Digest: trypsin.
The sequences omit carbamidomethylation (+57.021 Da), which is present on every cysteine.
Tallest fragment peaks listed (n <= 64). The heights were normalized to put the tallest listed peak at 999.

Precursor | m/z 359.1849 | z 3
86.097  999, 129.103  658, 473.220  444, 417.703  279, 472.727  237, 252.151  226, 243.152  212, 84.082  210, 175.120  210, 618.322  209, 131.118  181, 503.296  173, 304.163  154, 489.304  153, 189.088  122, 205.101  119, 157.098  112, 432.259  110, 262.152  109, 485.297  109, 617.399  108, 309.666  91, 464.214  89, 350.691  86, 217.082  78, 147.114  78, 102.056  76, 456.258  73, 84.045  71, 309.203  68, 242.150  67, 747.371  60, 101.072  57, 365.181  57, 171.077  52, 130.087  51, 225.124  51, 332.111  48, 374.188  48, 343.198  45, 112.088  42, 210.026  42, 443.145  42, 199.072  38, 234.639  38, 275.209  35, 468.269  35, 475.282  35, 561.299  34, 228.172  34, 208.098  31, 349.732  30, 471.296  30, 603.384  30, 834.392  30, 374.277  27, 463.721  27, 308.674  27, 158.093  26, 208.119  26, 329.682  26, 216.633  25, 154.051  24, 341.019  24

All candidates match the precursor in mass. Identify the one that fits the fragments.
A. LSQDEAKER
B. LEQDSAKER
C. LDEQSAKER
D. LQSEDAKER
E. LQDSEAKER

LQSEDAKER, candidate D. Ion types: b and y; matched: 8 for A, 6 for B, 6 for C, 13 for D and 9 for E.

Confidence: firm, 99%
Peak assignments:
y1: 175.12
y2: 304.16
y3: 432.26
y3^2+: 216.63
y4: 503.30
y4^2+: 252.15
y5: 618.32
y5^2+: 309.67
y6: 747.37
y6^2+: 374.19
y7: 834.39
y7^2+: 417.70
b2: 242.15
y1-NH3: 158.09
y3-NH3^2+: 208.12
y6-H2O^2+: 365.18
y8-H2O^2+: 472.73
y8-NH3^2+: 473.22
b2-NH3: 225.12
int SE-CO: 189.09
int SE-H2O: 199.07
int SE: 217.08
int SED: 332.11
immonium E-H2O: 84.05
immonium K-NH3: 84.08
immonium L/I: 86.10
immonium Q: 101.07
immonium E: 102.06
immonium R-NH3: 112.09